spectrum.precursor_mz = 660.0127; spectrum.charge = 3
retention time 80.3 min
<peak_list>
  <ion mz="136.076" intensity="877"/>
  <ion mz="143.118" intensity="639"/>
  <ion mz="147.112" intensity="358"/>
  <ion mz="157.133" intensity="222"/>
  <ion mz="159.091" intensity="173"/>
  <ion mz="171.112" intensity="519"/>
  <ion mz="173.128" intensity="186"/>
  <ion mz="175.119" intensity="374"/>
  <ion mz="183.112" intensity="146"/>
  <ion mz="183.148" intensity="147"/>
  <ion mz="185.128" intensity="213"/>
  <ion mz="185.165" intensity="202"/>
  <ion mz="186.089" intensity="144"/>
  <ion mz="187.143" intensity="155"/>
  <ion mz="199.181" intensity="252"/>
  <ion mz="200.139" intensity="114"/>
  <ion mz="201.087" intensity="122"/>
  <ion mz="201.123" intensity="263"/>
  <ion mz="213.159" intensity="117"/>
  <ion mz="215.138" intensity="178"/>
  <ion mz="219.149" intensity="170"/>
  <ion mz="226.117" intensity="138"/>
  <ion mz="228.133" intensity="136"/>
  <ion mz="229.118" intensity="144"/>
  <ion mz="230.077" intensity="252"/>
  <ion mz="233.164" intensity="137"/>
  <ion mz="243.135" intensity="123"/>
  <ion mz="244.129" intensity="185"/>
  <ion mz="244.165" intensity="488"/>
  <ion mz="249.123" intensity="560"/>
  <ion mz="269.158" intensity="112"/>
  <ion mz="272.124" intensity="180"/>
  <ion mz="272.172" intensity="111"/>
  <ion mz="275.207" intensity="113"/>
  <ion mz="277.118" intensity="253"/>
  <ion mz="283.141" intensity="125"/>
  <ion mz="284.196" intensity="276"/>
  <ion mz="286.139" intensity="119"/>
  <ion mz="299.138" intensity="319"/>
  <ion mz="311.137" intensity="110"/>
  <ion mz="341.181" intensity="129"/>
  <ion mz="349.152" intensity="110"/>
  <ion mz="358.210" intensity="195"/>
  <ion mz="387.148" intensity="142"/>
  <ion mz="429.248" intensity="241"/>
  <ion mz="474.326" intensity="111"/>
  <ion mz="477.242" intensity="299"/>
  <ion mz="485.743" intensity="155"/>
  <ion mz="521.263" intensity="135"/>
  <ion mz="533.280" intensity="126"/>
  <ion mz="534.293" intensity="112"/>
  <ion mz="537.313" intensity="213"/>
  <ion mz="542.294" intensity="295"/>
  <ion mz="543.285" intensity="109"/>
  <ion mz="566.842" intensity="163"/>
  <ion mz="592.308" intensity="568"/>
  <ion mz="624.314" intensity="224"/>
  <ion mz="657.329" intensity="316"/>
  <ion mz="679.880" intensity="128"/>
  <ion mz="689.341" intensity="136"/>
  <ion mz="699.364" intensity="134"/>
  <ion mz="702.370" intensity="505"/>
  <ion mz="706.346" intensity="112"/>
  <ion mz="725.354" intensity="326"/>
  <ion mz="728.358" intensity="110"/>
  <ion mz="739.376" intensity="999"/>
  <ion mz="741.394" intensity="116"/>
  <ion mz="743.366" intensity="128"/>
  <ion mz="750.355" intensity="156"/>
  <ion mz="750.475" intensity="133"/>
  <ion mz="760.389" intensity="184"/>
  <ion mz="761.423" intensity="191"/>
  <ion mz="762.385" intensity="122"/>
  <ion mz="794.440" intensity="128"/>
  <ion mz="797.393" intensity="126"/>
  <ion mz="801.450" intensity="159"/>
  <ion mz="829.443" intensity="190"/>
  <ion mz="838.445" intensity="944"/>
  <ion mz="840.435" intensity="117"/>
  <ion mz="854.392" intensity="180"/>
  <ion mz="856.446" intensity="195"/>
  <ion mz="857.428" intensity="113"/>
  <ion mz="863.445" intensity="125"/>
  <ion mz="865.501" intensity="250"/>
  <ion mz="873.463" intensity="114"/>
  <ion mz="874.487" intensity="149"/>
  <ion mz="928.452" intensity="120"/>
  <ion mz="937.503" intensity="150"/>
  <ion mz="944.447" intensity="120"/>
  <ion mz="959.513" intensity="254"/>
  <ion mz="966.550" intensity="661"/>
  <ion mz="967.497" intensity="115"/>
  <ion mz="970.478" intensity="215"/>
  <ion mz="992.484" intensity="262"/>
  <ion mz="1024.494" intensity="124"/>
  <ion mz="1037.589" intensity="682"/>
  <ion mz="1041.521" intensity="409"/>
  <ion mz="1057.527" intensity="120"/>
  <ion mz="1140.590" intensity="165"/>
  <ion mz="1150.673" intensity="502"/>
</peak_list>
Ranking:
- DGVDIKDINAVVFYANPK (prob. 0.99)
PTMs: none
Chemical formula: C90H140N22O28
Calculated mass: 1977.0207 Da
Mass error: -2.3 ppm
Matched intensity: 32%
Measured neutral mass: 1977.016 Da
Order not shown by the fragments: D1-V3, I5-D7
Peaks accounted for:
136.076 → immonium Y
147.112 → y1
244.129 → a3
244.165 → y2
272.124 → b3
283.141 → internal ANP
341.181 → y3-NH3
349.152 → internal YAN
358.210 → y3
387.148 → b4
429.248 → y4
485.743 → b9^2
521.263 → b10^2
592.308 → y5
725.354 → b7-H2O
739.376 → y6
743.366 → b7
838.445 → y7
856.446 → b8
937.503 → y8
970.478 → b9
1024.494 → b10-NH3
1041.521 → b10
1140.590 → b11

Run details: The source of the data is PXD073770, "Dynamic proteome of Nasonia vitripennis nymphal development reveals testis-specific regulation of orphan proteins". The origin of the sample is Nasonia vitripennis. Proteins were subjected to digestion with trypsin. Spectra from Q Exactive HF.